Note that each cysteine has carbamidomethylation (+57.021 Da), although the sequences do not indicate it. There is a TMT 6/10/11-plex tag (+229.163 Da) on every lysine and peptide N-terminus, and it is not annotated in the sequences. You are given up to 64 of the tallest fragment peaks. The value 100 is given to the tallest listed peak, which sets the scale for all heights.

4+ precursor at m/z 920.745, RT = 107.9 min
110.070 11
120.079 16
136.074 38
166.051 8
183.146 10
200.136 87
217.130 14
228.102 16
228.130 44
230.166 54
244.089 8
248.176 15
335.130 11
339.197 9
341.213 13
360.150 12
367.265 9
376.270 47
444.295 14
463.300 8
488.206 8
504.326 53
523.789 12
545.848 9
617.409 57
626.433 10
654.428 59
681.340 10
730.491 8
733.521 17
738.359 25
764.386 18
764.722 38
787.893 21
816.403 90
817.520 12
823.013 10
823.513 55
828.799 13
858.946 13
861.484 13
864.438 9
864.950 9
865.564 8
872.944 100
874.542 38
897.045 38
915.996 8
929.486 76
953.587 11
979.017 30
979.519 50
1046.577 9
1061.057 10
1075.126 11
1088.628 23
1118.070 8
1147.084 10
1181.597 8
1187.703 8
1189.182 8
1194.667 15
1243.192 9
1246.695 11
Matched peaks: 376.270 is y1+, 504.326 is y2+, 617.409 is y3+, 730.491 is y4+, 817.520 is y5+, 874.542 is y6+, 1088.628 is y8+, 1187.703 is y9+, 1046.577 is b5+, 523.789 is b5++, 681.340 is b8++, 738.359 is b9++, 787.893 is b10++, 816.403 is b11++, 872.944 is b12++, 929.486 is b13++, 979.017 is b14++, 1181.597 is b18++, 864.438 is b12-NH3++, 244.089 is int. EN, 335.130 is int. YNG, 136.074 is immonium Y, 230.166 is tag ion, 979.519 is b14++ isotope
Putative IDs:
1. QESKDGEENVGLIVYNGAMVDVGSLLQK - highly likely
Formula: C152[13C]12H270N37[15N]3O52S
Calculated monoisotopic mass: 3678.9747 Da
Bonds covered: 17 of 27
Source protein: Cell division cycle and apoptosis regulator protein 1 (Ccar1, Q8CH18)
Taxon: Mus musculus

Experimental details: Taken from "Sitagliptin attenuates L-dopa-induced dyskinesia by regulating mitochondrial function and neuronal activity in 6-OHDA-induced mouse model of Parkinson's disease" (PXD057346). Sampled organism(s): Mus musculus. Sample details: run type: fraction series; material: striatum; mixed conditions: vehicle + L-dopa and sitagliptin + L-dopa; fraction: fraction 07. Proteolysis was carried out with trypsin. MS2 spectra: HCD, acquired on Orbitrap Exploris 240.